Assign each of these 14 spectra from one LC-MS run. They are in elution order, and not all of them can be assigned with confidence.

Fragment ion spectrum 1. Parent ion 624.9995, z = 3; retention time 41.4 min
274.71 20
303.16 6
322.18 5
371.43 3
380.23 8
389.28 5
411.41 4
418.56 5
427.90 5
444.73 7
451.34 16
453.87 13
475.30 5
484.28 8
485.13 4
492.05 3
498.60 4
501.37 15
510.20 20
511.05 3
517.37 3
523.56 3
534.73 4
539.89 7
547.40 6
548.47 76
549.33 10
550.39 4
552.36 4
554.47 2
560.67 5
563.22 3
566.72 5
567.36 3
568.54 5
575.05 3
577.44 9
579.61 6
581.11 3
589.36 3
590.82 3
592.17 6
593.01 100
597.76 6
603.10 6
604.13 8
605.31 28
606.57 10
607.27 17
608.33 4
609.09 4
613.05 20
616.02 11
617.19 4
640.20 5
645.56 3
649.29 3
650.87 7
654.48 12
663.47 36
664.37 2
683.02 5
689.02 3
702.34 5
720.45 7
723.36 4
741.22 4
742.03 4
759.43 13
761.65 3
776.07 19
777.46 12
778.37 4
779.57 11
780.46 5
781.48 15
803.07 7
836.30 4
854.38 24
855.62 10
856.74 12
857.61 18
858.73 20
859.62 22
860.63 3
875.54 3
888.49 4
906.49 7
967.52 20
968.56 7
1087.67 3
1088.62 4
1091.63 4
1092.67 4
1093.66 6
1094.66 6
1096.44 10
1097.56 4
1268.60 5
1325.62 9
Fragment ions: y2²⁺ 274.71 | y1 451.34 | y6²⁺ 453.87 | b8²⁺ or a4 484.28 | y7-H2O²⁺ 501.37 | y7²⁺ 510.20 | y2 548.47 | y2+i 549.33 | b10²⁺ 577.44 | y3 605.31 | b12-H2O²⁺ 654.48 | b12²⁺ 663.47 | y4 720.45 | y5-H2O 759.43 | y5 777.46 | y5+i 778.37 | b7 854.38 | y6-H2O 888.49 | y6 906.49 | b8 967.52 | b8+i 968.56 | b9 1096.44 | b9+i 1097.56 | b11 1268.60 | b12 1325.62
Match: IHC[Carbamidomethyl]TQTLLEGDGPK[TMTpro] - confident
Matched intensity: 41%

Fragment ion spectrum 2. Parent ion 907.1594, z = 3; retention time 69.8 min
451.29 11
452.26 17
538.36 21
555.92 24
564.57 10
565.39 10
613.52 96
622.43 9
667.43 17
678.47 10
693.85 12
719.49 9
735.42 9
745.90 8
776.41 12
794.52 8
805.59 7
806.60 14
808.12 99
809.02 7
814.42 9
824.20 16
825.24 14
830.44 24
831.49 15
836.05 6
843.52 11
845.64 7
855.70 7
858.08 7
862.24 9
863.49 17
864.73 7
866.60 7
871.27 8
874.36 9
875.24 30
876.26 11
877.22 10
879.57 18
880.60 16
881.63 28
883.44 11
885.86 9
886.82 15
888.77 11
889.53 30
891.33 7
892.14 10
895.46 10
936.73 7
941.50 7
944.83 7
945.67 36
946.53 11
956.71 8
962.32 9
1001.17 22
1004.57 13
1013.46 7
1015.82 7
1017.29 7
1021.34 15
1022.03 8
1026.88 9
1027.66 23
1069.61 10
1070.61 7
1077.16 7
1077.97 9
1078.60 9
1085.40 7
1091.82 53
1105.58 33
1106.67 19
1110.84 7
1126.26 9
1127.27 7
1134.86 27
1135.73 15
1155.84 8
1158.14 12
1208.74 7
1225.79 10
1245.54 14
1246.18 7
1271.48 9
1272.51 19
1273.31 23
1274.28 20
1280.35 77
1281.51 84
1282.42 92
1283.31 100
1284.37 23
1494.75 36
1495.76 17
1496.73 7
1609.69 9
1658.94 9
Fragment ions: y1 451.29 | b1 452.26 | y2 538.36 | b4²⁺ 555.92 | b5²⁺ 613.52 | y3 667.43 | b3 678.47 | y10²⁺ 805.59 | b8²⁺ 808.12 | y4 830.44 | y4+i 831.49 | b9²⁺ 881.63 | b10-H2O²⁺ 936.73 | y5-NH3 941.50 | b10²⁺ 945.67 | y12²⁺ 1077.97 | b12²⁺ 1091.82 | y6 1105.58 | y6+i 1106.67 | b4 1110.84 | y13²⁺ 1134.86 | b5-NH3 1208.74 | b5 1225.79 | y9 1494.75 | y9+i 1495.76 | y10 1609.69
Match: [TMTpro]-FLIK[TMTpro]N[Deamidated]C[Carbamidomethyl]NDFQYESK[TMTpro] - confident
Matched intensity: 36%

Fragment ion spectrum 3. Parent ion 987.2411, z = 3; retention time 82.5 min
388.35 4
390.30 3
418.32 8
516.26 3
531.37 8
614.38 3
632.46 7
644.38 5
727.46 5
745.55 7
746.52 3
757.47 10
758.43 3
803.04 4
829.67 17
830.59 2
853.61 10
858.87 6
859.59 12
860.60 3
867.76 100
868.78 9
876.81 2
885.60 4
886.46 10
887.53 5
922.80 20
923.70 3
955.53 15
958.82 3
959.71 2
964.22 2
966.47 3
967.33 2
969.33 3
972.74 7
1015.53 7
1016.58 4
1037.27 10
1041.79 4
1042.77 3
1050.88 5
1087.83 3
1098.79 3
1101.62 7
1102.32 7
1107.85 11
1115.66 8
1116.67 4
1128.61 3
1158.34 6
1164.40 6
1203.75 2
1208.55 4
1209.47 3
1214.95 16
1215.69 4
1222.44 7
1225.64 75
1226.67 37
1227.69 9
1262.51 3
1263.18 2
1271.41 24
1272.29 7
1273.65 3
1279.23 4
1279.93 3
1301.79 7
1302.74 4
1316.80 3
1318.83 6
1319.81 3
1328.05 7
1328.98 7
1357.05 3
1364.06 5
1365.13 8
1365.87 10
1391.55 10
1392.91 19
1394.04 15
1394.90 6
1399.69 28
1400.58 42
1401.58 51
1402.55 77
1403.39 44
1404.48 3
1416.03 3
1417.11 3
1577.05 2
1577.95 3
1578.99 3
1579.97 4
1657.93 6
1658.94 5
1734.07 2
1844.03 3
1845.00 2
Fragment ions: a1 390.30 | b1 418.32 | y4 516.26 | b2 531.37 | b3-H2O 614.38 | b3 632.46 | y5 644.38 | b4 745.55 | b4+i 746.52 | y6 757.47 | y6+i 758.43 | y11²⁺ 829.67 | b5 859.59 | b5+i 860.60 | b9²⁺ 867.76 | y7 886.46 | y7+i 887.53 | y12²⁺ 922.80 | b11²⁺ 972.74 | y8 1015.53 | y8+i 1016.58 | b12²⁺ 1037.27 | b13²⁺ 1101.62 | y15²⁺ 1107.85 | b7 1115.66 | b7+i 1116.67 | y9 1128.61 | b14²⁺ 1158.34 | y16²⁺ 1164.40 | y17²⁺ 1214.95 | b15²⁺ 1222.44 | y10 1225.64 | y10+i 1226.67 | y18²⁺ 1271.41 | b16²⁺ 1279.23 | b8 1301.79 | b8+i 1302.74 | b17²⁺ 1328.98 | b18²⁺ 1392.91 | y11 1657.93 | y11+i 1658.94 | b9 1734.07 | y12 1844.03 | y12+i 1845.00
Match: [TMTpro]-LITINQQWK[TMTpro]PIEELQNVQR isolated at M+1 - confident
Matched intensity: 52%

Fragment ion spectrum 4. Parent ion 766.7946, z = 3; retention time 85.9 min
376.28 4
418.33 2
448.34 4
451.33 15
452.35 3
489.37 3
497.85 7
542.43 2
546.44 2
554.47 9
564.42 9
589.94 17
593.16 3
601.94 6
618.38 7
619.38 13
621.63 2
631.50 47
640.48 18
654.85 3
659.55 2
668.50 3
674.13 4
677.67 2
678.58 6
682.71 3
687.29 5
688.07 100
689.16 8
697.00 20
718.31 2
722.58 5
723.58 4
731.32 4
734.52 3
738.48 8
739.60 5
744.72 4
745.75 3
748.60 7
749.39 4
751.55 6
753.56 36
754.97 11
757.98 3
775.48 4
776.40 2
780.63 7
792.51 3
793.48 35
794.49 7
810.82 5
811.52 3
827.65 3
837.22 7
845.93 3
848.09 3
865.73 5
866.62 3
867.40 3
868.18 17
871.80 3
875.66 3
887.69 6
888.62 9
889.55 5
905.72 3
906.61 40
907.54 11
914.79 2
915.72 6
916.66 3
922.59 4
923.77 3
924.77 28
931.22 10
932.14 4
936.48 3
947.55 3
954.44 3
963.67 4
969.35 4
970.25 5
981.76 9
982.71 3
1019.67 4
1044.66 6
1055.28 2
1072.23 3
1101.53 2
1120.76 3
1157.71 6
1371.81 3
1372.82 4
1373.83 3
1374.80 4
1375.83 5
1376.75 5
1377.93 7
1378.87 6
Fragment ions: b1 376.28 | y1 451.33 | y1+i 452.35 | b2 489.37 | b8²⁺ 554.47 | y2 564.42 | b9²⁺ 589.94 | b10-H2O²⁺ 631.50 | b10²⁺ 640.48 | b11-H2O²⁺ 688.07 | b11²⁺ 697.00 | b12²⁺ 753.56 | y4-H2O 775.48 | y4-H2O+i 776.40 | y4 793.48 | y4+i 794.49 | b14²⁺ or y13-H2O²⁺ 868.18 | y5-H2O 888.62 | y5 906.61 | y5+i 907.54 | b15²⁺ 924.77 | y6 1019.67 | y7 1120.76
Match: [TMTpro]-AIGPHDVLATLLN[Deamidated]NLK[TMTpro] - probable; or [TMTpro]-AIGPHDVLATLLNN[Deamidated]LK[TMTpro] - unlikely
The fragments leave the site open.
Matched intensity: 56%

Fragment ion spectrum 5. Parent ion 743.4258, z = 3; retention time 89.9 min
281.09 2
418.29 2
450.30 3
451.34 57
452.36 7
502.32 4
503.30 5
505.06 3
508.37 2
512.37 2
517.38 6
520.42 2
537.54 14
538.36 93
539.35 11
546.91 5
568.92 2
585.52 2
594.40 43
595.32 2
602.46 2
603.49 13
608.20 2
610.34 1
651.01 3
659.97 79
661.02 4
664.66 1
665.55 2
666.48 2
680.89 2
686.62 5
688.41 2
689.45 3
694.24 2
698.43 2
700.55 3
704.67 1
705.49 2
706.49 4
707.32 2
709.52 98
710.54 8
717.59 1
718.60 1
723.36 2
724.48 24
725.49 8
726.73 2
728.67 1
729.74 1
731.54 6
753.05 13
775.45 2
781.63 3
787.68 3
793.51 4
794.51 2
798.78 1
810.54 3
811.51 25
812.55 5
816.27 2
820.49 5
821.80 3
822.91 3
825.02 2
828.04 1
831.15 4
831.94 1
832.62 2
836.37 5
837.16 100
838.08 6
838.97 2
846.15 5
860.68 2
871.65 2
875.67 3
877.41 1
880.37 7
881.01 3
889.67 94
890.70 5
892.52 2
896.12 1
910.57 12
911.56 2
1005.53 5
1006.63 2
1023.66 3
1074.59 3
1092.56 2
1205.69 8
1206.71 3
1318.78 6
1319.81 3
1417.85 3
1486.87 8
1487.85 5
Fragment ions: y1 451.34 | y1+i 452.36 | b2 517.38 | y2-H2O 520.42 | y2 538.36 | y2+i 539.35 | b8²⁺ 546.91 | b9-H2O²⁺ 594.40 | b9²⁺ or y8-H2O²⁺ 603.49 | b10-H2O²⁺ 651.01 | b10²⁺ 659.97 | b4 689.45 | b11-H2O²⁺ 700.55 | y3-H2O 706.49 | y3-H2O+i 707.32 | b11²⁺ 709.52 | y3 724.48 | y3+i 725.49 | b12²⁺ 753.05 | y4-H2O 793.51 | y4-H2O+i 794.51 | y4 811.51 | y4+i 812.55 | b5 820.49 | b13-H2O²⁺ 837.16 | b13²⁺ 846.15 | b14²⁺ 889.67 | y5-H2O 892.52 | y5 910.57 | y5+i 911.56 | b7 1005.53 | b7+i 1006.63 | y6 1023.66 | b8-H2O 1074.59 | b8 1092.56 | b9 1205.69 | b10 1318.78 | b10+i 1319.81 | b11 1417.85 | b12-H2O 1486.87
Match: [TMTpro]-LVN[Deamidated]GMGQSLIVSWSK[TMTpro] - probable
Matched intensity: 82%

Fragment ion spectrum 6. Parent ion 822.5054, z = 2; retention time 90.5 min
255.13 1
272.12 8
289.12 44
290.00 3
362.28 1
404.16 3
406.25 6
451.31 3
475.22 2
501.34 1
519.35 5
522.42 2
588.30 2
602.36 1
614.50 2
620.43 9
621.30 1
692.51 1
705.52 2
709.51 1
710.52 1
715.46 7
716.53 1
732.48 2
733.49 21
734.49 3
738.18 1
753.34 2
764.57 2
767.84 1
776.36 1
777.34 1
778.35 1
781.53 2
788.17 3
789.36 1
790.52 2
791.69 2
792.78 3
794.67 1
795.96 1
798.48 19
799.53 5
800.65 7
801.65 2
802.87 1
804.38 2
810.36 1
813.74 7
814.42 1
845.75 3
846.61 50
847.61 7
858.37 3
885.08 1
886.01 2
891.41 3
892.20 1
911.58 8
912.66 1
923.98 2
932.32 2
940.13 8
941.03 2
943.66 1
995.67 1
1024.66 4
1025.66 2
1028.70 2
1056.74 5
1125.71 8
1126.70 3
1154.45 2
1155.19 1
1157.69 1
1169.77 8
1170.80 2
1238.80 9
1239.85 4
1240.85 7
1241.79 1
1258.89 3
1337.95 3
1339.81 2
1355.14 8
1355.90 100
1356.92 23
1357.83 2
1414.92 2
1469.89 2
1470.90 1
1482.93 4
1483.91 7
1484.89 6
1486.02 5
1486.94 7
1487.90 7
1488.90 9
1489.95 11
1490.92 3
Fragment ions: y2-NH3 272.12 | y2 289.12 | y3 404.16 | b1 406.25 | y4 475.22 | b2 519.35 | y5 588.30 | b3 620.43 | b3+i 621.30 | a4 705.52 | b4-H2O 715.46 | b4-H2O+i 716.53 | b4 733.49 | b4+i 734.49 | y7 798.48 | y7+i 799.53 | b5 846.61 | b5+i 847.61 | y8 911.58 | y8+i 912.66 | y9 1024.66 | y9+i 1025.66 | b7 1056.74 | y10 1125.71 | y10+i 1126.70 | b8 1169.77 | b8+i 1170.80 | y11 1238.80 | y11+i 1239.85 | b9 1240.85 | b9+i 1241.79 | b10-H2O 1337.95 | b10 1355.90 | b10+i 1356.92 | b11 1469.89 | b11+i 1470.90
Match: [TMTpro]-TLTLLPLLAN[Deamidated]NR - confident
Matched intensity: 68%

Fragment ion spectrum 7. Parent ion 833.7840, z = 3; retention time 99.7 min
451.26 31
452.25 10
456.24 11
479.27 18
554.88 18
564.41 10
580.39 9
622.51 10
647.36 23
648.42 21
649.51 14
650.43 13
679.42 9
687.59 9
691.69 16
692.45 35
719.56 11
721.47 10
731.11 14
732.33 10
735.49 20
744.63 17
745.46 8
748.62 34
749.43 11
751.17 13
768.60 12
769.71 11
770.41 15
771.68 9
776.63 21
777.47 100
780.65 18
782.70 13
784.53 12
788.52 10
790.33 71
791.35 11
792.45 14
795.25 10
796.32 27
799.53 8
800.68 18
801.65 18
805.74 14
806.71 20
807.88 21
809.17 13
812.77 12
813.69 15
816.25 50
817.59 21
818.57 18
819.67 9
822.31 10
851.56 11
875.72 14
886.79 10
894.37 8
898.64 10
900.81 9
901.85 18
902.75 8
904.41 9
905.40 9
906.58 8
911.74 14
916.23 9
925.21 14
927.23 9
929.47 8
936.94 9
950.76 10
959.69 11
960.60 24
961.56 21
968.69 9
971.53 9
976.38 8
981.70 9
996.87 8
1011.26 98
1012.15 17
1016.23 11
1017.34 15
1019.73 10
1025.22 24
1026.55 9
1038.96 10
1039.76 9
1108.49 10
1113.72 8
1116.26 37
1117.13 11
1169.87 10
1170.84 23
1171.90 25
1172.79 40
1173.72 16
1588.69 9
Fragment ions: y4 479.27 | b4 647.36 | b15³⁺ 790.33 | y5 911.74 | y12²⁺ 927.23 | b12²⁺ 1011.26 | y6 1026.55 | b7 1108.49 | y7 1113.72 | b14²⁺ 1116.26 | b11 1588.69
Match: [TMTpro]-AEAAWQFFMSDK[TMTpro]PLHL - probable
Matched intensity: 18%; Termini: one end was not made by the enzyme

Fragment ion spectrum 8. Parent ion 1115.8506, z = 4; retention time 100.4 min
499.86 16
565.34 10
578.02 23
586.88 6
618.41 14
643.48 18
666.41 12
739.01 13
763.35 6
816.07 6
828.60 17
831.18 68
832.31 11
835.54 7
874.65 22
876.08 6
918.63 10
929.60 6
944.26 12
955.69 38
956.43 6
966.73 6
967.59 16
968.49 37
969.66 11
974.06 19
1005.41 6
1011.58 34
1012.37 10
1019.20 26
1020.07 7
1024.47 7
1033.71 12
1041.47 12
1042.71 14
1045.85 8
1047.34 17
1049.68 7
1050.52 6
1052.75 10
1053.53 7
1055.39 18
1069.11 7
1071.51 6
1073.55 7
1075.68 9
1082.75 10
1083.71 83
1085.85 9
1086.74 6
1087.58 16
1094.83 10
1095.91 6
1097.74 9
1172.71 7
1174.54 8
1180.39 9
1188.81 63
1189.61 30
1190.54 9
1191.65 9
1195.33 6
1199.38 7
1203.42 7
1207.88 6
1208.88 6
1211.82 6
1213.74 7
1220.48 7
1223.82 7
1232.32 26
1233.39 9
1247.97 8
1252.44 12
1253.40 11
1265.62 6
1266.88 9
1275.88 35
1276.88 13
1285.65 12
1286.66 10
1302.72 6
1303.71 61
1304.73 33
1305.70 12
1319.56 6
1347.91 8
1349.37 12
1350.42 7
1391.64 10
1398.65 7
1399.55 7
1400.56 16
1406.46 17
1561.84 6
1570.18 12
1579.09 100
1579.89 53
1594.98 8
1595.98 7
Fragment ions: y2 565.34 | b3 618.41 | y3 666.41 | y11²⁺ 739.01 | b5 828.60 | y13²⁺ 831.18 | y14²⁺ 874.65 | b6 929.60 | b15²⁺ 955.69 | y16²⁺ 968.49 | y17²⁺ 1019.20 | y18²⁺ or a8 1075.68 | b9-H2O 1172.71 | y20²⁺ 1188.81 | y21²⁺ 1232.32 | y9 or y22-H2O²⁺ 1266.88 | y22²⁺ 1275.88 | b10-H2O 1285.65 | b10-H2O+i 1286.66 | b10 1303.71 | b10+i 1304.73 | b23-H2O²⁺ 1347.91 | y23²⁺ 1349.37 | b24²⁺ or b11 1400.56 | y24²⁺ 1406.46 | y27²⁺ 1579.09
Match: [TMTpro]-ISLPITSSSLPTFNFSSPEITTSSPSPINSSQALTNK[TMTpro] isolated at M+1 - confident
Matched intensity: 45%

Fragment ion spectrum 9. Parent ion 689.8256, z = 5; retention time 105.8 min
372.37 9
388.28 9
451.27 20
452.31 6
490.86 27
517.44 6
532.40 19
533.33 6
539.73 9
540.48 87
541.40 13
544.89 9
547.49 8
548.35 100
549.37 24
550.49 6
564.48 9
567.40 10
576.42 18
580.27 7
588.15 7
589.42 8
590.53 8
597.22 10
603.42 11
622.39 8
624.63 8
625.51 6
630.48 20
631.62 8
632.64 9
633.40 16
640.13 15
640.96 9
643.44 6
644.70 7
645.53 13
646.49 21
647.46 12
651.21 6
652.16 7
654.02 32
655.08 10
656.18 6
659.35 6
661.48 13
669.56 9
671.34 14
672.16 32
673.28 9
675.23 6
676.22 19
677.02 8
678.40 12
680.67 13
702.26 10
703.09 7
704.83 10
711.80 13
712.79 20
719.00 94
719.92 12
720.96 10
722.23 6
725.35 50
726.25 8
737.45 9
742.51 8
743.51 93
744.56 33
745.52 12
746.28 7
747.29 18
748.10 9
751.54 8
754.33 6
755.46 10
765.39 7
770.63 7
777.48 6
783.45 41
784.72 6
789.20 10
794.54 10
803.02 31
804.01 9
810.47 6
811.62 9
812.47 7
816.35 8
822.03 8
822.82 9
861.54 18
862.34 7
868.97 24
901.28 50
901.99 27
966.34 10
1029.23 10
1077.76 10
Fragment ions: y1 451.27 | y1+i 452.31 | b2 517.44 | y4²⁺ 540.48 | y2 548.35 | y2+i 549.37 | b3 630.48 | b3+i 631.62 | b4 743.51 | b4+i 744.56 | y20³⁺ 901.28
Match: [TMTpro]-VLLLPPDVSALATQAEIESIVK[TMTpro]PK[TMTpro] isolated at M+1 - confident
Matched intensity: 28%

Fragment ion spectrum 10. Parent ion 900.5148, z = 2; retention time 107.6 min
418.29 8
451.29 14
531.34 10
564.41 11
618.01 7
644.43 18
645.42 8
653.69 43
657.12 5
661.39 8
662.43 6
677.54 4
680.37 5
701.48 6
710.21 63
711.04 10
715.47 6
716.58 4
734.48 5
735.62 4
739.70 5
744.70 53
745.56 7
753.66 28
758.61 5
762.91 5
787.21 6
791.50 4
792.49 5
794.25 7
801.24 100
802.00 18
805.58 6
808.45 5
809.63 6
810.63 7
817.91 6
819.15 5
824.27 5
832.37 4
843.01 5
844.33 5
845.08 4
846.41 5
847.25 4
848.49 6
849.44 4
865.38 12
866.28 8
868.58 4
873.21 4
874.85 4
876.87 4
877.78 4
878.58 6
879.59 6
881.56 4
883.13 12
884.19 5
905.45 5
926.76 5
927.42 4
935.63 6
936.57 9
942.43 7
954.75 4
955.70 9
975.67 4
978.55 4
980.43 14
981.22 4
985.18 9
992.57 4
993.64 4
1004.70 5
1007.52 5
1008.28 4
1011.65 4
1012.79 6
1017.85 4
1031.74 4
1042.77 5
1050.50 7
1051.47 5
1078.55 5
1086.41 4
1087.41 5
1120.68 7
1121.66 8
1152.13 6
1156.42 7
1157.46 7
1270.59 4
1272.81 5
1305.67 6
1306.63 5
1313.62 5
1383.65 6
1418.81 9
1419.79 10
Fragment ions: b1 418.29 | b2 531.34 | b3 644.43 | b3+i 645.42 | y7 680.37 | b4 701.48 | b5 758.61 | y8 808.45 | b6 905.45 | b7 992.57 | b8 1120.68 | b11 1305.67 | b11+i 1306.63 | b12 1418.81 | b12+i 1419.79
Match: [TMTpro]-IILGGFSQGGALSLY - probable
Matched intensity: 12%; Termini: one end was not made by the enzyme

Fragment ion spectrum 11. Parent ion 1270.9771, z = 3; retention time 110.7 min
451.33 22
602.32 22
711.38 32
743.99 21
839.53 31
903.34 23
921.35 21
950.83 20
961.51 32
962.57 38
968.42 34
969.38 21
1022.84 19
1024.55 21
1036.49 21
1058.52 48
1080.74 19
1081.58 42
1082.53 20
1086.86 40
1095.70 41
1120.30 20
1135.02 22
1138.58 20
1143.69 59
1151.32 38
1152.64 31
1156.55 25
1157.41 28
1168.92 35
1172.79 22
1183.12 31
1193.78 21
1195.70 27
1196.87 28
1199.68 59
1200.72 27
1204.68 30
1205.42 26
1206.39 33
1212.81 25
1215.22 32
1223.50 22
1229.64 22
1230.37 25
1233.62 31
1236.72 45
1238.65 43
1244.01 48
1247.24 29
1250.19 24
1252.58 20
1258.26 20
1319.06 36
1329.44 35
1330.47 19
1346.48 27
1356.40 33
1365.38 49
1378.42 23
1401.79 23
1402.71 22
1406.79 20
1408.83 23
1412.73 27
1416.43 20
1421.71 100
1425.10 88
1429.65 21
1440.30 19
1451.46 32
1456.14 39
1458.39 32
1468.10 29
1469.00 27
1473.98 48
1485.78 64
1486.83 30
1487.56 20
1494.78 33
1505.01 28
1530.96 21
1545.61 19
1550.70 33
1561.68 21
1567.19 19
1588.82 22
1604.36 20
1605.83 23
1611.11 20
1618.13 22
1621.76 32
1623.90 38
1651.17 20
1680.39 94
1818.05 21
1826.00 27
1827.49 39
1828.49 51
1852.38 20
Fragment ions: y1 451.33 | b3 602.32 | y3 711.38 | b11²⁺ 743.99 | y4 839.53 | b6 961.51 | y5 968.42 | y5+i 969.38 | y6 1081.58 | y6+i 1082.53 | b16²⁺ 1095.70 | y7 1152.64 | b18²⁺ 1205.42 | b9-H2O 1238.65 | b20²⁺ 1329.44 | y19²⁺ 1346.48 | b21²⁺ 1365.38 | b22-H2O²⁺ 1412.73 | b22²⁺ 1421.71 | y21²⁺ 1425.10 | b24²⁺ 1550.70 | b25²⁺ 1623.90 | b26²⁺ 1680.39
Match: [TMTpro]-LAIFPDGTHN[Deamidated]DTWQC[Carbamidomethyl]QGYFTALEQFIK[TMTpro] isolated at M+1 - likely; or [TMTpro]-LAIFPDGTHNDTWQC[Carbamidomethyl]Q[Deamidated]GYFTALEQFIK[TMTpro] isolated at M+1 - unlikely

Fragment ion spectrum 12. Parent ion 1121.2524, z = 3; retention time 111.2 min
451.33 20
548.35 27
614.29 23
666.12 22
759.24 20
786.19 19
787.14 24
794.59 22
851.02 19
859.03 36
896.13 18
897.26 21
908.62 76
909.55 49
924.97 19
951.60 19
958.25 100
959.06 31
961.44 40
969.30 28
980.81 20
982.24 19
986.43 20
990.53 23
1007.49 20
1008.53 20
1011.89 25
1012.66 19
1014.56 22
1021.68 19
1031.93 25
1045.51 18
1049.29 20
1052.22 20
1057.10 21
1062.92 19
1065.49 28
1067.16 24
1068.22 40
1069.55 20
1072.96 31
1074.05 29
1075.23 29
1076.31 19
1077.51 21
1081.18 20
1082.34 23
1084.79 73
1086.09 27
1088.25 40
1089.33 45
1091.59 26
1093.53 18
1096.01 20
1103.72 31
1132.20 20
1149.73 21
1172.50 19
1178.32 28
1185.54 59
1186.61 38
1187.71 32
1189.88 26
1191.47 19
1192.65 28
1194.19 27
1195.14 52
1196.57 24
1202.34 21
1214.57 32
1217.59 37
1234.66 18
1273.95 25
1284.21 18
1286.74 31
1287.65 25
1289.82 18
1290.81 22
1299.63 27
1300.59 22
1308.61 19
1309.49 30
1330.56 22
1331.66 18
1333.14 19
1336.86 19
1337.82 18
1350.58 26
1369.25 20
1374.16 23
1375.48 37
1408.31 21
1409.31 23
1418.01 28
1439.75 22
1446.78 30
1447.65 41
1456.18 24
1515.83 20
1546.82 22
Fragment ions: y1 451.33 | y2 614.29 | b11²⁺ 794.59 | b12²⁺ 859.03 | b13²⁺ 908.62 | b14²⁺ 958.25 | b16²⁺ or y6 1088.25 | y7 1185.54 | y8 1286.74 | y8+i 1287.65 | b9 1330.56 | b9+i 1331.66 | b21²⁺ 1374.16 | y9 1446.78
Match: [TMTpro]-VM[Oxidation]AFVNYNAWAEVVC[Carbamidomethyl]TPVEFVYK[TMTpro] isolated at M+1 - probable
Matched intensity: 19%

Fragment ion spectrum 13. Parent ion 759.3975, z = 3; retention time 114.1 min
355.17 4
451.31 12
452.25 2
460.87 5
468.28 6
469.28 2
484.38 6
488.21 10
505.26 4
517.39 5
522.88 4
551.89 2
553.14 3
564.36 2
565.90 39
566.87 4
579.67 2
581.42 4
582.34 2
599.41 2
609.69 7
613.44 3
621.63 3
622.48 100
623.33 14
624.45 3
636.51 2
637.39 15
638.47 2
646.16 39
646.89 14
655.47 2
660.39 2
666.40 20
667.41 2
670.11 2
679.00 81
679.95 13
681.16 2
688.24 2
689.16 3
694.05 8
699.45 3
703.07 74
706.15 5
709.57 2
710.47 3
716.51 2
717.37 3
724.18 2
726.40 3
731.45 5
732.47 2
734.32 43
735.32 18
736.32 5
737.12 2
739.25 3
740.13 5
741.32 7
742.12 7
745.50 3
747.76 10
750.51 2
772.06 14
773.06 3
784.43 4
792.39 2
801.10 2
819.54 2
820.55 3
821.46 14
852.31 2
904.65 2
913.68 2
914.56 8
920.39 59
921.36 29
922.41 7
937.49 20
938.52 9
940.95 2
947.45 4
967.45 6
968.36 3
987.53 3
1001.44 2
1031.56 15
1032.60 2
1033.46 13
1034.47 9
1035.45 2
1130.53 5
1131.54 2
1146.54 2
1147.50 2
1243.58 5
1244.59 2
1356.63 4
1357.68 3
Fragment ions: y3 451.31 | y3+i 452.25 | b2 505.26 | y7²⁺ 517.39 | b7²⁺ 565.90 | b8²⁺ 622.48 | y4 637.39 | y4+i 638.47 | b9²⁺ 679.00 | y5 734.32 | y5+i 735.32 | b10²⁺ 772.06 | b11²⁺ 820.55 | y6 920.39 | y6+i 921.36 | b6 967.45 | b6+i 968.36 | y7 1033.46 | y7+i 1034.47 | b7 1130.53 | b7+i 1131.54 | y8 1146.54 | y8+i 1147.50 | b8 1243.58 | b8+i 1244.59 | b9 1356.63 | b9+i 1357.68
Match: [TMTpro]-SISM[Oxidation]IDYLIWPWFER - confident
Matched intensity: 52%; Termini: one end was not made by the enzyme

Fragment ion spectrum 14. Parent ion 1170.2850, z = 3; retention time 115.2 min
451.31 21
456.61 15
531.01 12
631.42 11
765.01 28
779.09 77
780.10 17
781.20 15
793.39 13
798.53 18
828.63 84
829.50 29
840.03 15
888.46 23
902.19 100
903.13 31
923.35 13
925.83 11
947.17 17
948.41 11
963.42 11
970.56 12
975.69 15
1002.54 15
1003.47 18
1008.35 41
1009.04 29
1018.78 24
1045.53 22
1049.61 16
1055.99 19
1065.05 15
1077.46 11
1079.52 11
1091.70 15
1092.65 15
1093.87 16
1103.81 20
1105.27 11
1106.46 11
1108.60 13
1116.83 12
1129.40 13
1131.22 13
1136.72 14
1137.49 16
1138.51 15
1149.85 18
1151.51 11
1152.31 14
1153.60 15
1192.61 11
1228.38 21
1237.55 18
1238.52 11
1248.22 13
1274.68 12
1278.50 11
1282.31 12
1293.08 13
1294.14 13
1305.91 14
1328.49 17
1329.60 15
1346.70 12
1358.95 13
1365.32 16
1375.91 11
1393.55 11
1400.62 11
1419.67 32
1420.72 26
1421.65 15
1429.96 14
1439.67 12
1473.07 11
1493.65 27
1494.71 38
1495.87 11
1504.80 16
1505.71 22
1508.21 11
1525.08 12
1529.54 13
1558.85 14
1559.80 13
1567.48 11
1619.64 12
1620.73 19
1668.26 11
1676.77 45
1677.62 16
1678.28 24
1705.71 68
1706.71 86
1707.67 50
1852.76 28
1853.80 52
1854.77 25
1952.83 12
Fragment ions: b4 631.42 | b13²⁺ 779.09 | b14²⁺ 828.63 | b15²⁺ 902.19 | y7 923.35 | b17²⁺ 1008.35 | b18-H2O²⁺ 1049.61 | b20²⁺ 1136.72 | b23²⁺ 1293.08 | b24²⁺ 1328.49 | b12 1419.67 | b12+i 1420.72 | y13 1493.65 | y15 1705.71 | y15+i 1706.71 | y16 1852.76
Match: [TMTpro]-AALAGGTTMILDHVFPDTGVSLLAAYEQWR isolated at M+1 - possible; or [TMTpro]-AALAGGTTMILDHVFPDTGVSLLAAYEQ[Deamidated]WR - unlikely
Either deamidation, or the instrument picked a heavier isotope.

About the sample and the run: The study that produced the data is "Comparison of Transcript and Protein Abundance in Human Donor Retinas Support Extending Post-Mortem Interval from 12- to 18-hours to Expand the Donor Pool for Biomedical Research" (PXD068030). The sample originates from Homo sapiens. Sample conditions: material: retina (macular punch inferior to fovea); mixed in multiplex: post-mortem interval 12 h and 18 h, 7 donors; fraction: high pH fraction 34% acetonitrile. Digest: trypsin. Run on Orbitrap Eclipse, fragmented with CID. Fragments were measured at unit resolution, so match them within 0.5 m/z.